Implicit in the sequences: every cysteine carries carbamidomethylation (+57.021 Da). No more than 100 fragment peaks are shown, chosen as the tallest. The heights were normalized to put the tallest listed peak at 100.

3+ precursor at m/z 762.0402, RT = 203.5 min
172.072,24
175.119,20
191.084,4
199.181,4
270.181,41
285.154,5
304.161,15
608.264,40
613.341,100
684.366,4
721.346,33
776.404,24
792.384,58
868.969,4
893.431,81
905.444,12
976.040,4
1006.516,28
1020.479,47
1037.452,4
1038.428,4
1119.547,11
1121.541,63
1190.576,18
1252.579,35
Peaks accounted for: 175.12 y1, 613.34 y5, 776.40 y6, 905.44 y7, 1020.48 y8, 1119.55 y9, 1190.58 y10, 172.07 b2, 285.15 b3
First choice: GNLYDAAQFLAVDEYPNVQR isolated at M+1, 80% or GNLYDAAEFLAVDEYPNVQR, 10%
Different peptides fit this precursor.
Neutral mass: 2283.099 Da (M+1 peak)

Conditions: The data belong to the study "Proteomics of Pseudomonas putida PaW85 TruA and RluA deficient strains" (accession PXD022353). The sample is from Pseudomonas putida KT2440. Sample details: strain: PaW85 (KT2440 isogenic); material: whole cells; genotype: rluA deletion; medium: M9 glucose + casamino acids; time: mid-log phase. Digestion protease: trypsin. The instrument in this experiment was LTQ Orbitrap XL.